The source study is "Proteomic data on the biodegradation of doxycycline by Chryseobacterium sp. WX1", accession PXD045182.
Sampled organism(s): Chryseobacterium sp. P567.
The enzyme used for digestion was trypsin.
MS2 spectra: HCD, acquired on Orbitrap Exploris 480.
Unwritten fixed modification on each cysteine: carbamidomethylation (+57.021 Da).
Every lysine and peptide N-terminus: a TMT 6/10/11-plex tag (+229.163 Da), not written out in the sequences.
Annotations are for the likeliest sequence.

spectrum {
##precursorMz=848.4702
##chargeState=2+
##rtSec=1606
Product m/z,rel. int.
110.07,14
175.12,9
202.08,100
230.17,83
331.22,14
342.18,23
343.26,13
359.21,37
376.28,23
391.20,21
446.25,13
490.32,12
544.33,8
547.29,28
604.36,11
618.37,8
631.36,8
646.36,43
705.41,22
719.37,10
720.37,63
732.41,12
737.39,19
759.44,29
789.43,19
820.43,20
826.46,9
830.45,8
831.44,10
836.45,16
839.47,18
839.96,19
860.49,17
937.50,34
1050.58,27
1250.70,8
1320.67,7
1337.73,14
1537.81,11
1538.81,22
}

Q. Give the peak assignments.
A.
376.28 → y(1) +K
490.32 → y(2) +N
604.36 → y(3) +N
705.41 → y(4) +T
836.45 → y(5) +M
937.50 → y(6) +T
1050.58 → y(7) +I
1250.70 → y(9) +TV
1337.73 → y(10) +S
359.21 → b(1) +E
446.25 → b(2) +S
547.29 → b(3) +T
646.36 → b(4) +V
759.44 → b(5) +I
860.49 → b(6) +T
1320.67 → b(10)
331.22 → a(1)
618.37 → a(4)
839.47 → prec-H2O^2
839.96 → prec-NH3^2
230.17 → tag ion

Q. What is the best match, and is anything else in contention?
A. ESTVITMTNNK
Match confidence: 99%
Also possible: none

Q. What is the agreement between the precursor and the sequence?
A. The mass error is -1.2 ppm, as the calculated m/z is 848.4712.

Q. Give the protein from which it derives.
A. histidine kinase (EU348_07435, A0A411DKY7, Chryseobacterium indologenes), residues 198 to 208.